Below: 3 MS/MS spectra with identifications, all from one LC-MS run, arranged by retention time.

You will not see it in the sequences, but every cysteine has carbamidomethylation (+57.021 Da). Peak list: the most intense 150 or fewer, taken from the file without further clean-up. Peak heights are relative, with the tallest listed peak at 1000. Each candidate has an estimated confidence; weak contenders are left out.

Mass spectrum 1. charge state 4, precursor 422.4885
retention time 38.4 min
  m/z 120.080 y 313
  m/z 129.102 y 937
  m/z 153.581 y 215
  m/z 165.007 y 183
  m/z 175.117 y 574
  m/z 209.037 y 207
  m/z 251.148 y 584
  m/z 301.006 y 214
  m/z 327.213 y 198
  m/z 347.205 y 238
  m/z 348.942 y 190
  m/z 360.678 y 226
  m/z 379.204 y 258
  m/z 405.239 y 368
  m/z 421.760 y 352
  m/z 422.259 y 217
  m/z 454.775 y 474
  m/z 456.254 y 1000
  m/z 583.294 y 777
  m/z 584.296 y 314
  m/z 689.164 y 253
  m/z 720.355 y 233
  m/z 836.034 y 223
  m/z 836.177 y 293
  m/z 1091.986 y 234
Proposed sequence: RVAEITALLHPHSSR, probability 90%
Monoisotopic mass: 1685.9325 Da
Neutral mass: 1685.925 Da
Fragment annotation: 120.080 b2-NH3++, 175.117 y1, 251.148 internal LH, 327.213 b3, 360.678 y6++, 456.254 b4, 583.294 y5, 584.296 y5 isotope, 720.355 y6

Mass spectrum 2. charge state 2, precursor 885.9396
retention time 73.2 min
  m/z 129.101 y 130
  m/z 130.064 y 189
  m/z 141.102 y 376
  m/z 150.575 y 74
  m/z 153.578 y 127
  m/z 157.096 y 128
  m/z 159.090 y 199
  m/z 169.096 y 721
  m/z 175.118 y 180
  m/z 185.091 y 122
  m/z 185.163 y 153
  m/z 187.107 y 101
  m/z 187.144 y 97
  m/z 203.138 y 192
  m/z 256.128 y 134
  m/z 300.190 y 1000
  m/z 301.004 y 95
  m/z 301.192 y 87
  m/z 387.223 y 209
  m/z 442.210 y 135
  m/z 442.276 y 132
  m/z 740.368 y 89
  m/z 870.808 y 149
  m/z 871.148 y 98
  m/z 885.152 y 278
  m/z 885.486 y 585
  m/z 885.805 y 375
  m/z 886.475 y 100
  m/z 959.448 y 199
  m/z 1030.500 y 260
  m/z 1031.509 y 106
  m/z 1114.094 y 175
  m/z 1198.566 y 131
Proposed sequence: ITFTGTHNSAPAWSPAL, probability 90%
Monoisotopic mass: 1769.8737 Da
Neutral mass: 1769.865 Da
Fragment annotation: 141.102 internal AP-CO, 157.096 internal SP-CO, 159.090 immonium W, 169.096 internal AP, 185.091 internal SP, 187.144 a2, 203.138 y2, 256.128 internal SAP, 300.190 y3, 301.192 y3 isotope, 387.223 y4, 442.210 internal PAWS, 740.368 b7-H2O, 959.448 b9, 1030.500 b10, 1031.509 b10 isotope, 1198.566 b12

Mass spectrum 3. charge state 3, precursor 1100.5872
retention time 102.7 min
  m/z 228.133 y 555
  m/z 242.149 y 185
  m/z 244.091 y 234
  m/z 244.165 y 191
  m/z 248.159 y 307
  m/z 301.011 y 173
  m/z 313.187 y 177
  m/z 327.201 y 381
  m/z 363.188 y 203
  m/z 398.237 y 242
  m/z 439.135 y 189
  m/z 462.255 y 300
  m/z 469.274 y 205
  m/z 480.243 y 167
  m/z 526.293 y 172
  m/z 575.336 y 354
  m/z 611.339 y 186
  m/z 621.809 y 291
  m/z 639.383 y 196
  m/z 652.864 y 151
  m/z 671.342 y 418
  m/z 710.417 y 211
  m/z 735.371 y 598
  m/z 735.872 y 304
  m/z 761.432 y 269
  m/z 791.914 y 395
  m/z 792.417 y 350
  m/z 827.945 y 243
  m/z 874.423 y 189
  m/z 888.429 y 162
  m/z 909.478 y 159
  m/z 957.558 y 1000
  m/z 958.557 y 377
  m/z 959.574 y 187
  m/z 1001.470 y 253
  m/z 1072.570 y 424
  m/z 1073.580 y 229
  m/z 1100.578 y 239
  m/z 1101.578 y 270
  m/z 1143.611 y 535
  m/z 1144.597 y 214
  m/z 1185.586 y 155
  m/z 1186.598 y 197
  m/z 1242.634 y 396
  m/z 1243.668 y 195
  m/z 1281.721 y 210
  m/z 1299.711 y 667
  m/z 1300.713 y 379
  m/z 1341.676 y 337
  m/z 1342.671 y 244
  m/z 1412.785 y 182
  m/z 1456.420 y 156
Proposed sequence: NIVAAGLADKCEVQLAYAIGVADPVSVLVDTK, probability 99%
Monoisotopic mass: 3298.7483 Da
Neutral mass: 3298.740 Da
Fragment annotation: 228.133 b2, 242.149 internal QL, 248.159 y2, 313.187 internal QLA, 327.201 b3, 363.188 y3, 398.237 b4, 462.255 y4, 469.274 b5, 526.293 b6, 575.336 y5, 621.809 b12++, 639.383 b7, 671.342 b13++, 710.417 b8, 735.371 b14++, 735.872 b14++ isotope, 761.432 y7, 791.914 b15++, 792.417 b15++ isotope, 957.558 y9, 958.557 y9 isotope, 1072.570 y10, 1073.580 y10 isotope, 1100.578 precursor+++, 1143.611 y11, 1299.711 y13, 1300.713 y13 isotope, 1341.676 b13, 1342.671 b13 isotope, 1412.785 y14

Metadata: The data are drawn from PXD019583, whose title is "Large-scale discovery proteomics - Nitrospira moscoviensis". Origin (species): Nitrospira moscoviensis. Deep discovery proteomics of the nitrite-oxidizing bacterium Nitrospira moscoviensis grown on nitrite in a membrane bioreactor, to confirm expression of a genome-scale metabolic model. A soluble/whole-cell protein digest was split into 8 high pH reversed-phase fractions, and a membrane protein fraction was digested with five protease schemes; each was injected in duplicate. Sample details: run type: fraction series; strain: M-1; genome: NZ_CP011801.1; material: cells; medium: NOB mineral salts medium with nitrite; setting: membrane bioreactor, steady state; extract: soluble protein fraction, high pH reversed-phase fractionated; fraction: high pH fraction 7. The protease here was trypsin. Recorded on Q Exactive.